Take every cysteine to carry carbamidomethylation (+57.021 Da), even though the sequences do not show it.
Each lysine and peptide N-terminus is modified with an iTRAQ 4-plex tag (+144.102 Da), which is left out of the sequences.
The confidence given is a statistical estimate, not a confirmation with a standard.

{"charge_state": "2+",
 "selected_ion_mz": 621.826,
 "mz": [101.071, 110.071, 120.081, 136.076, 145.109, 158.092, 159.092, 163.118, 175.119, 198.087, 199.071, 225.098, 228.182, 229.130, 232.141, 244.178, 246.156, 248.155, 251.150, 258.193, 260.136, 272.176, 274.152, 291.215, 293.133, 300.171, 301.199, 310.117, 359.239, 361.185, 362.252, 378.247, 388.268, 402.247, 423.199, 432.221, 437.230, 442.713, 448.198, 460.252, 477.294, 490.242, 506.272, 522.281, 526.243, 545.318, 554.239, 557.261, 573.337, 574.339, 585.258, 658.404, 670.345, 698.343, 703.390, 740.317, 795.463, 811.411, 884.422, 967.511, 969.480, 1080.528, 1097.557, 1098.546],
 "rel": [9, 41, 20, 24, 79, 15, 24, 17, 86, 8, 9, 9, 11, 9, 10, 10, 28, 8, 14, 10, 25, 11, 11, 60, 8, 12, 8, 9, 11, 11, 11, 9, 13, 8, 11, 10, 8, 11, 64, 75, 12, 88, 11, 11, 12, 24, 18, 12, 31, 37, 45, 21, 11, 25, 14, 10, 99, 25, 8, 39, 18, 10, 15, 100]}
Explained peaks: y1 at 175.119, y2 at 246.156, y3 at 359.239, y4 at 545.318, y5 at 658.404, y6 at 795.463, y8 at 967.511, b3 at 448.198, b4 at 585.258, b4²⁺ at 293.133, b5 at 698.343, b6 at 884.422, b6²⁺ at 442.713, y1-NH3 at 158.092, y2-NH3 at 229.130, a1 at 248.155, a4 at 557.261, a5 at 670.345, internal-HL at 251.150, internal-LW-CO at 272.176, internal-LW at 300.171, internal-GDH at 310.117, internal-GDHL at 423.199, internal-HLW at 437.230, immonium H at 110.071, immonium W at 159.092, intact tag at 145.109
Suggested sequence: MGDHLWIAR
Certainty: 90%
PTMs: only the fixed ones; Chemical formula: C53[13C]3H87N16[15N]O13S; Calculated monoisotopic mass: 1241.6461 Da; Intensity explained: 48%; Protein's organism: Mus musculus; Stretches of unproven order: G2-D3

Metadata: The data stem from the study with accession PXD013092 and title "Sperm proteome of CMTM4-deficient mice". The sample originates from Mus musculus. Experimental condition: material: sperm; itraq mix: Cmtm4 knockout and wild type. Proteins were proteolysed with trypsin. Spectra from Q Exactive.